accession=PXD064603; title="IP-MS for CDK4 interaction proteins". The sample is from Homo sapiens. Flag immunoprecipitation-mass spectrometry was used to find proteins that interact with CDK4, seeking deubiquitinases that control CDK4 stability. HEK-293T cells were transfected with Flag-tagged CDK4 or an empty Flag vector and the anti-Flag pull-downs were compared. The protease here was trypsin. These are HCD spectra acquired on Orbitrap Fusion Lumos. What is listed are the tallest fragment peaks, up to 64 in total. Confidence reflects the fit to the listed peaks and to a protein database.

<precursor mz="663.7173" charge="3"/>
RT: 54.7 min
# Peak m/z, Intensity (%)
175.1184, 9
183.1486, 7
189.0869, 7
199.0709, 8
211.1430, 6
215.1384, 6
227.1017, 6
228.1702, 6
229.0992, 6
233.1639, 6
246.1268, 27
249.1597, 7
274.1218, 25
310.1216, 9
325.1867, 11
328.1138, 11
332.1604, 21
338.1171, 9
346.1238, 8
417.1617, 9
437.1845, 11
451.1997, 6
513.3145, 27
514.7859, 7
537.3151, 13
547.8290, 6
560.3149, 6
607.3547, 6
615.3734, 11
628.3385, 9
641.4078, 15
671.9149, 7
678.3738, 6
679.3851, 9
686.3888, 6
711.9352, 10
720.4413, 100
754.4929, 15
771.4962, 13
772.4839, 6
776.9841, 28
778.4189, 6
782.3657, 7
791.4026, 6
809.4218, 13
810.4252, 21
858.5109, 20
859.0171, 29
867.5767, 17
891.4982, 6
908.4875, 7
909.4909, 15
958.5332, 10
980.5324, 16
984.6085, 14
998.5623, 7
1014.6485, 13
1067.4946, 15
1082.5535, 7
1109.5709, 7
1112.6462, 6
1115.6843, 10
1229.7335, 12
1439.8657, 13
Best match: VC[+71.0371]YLPLNTFLLKPIQR
Reliability: 75%
Lower-ranked matches: something unlisted 25%
Measured neutral mass: 1988.130 Da
Ions assigned:
* 175.1184 = y1+
* 513.3145 = y4+
* 641.4078 = y5+
* 754.4929 = y6+
* 867.5767 = y7+
* 1014.6485 = y8+
* 1115.6843 = y9+
* 1229.7335 = y10+
* 615.3734 = y10++
* 671.9149 = y11++
* 1439.8657 = y12+
* 720.4413 = y12++
* 776.9841 = y13++
* 858.5109 = y14++
* 274.1218 = b2+
* 437.1845 = b3+
* 711.9352 = y12-NH3++
* 246.1268 = a2+
* 183.1486 = int(LP-CO)
* 211.1430 = int(LP)
* 310.1216 = int(C[+71.0371]Y-CO)
* 325.1867 = int(PLN)
* 338.1171 = int(C[+71.0371]Y)
* 451.1997 = int(C[+71.0371]YL)
* 686.3888 = int(PLNTFL)
* 859.0171 = y14++ M+1